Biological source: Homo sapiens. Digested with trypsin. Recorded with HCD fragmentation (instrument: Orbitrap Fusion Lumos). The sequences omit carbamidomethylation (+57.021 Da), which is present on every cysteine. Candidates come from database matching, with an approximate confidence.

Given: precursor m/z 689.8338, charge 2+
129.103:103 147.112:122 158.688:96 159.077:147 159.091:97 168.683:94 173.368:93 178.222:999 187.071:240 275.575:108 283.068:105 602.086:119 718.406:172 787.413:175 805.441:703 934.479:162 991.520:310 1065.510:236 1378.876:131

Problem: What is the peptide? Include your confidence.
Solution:
  DASNWSTDK(gg)LK | 98%

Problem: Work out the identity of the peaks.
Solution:
805.441 → y6
991.520 → y7
187.071 → b2
718.406 → y5
159.077 → a2
147.112 → y1
129.103 → y1-H2O
159.091 → imm. W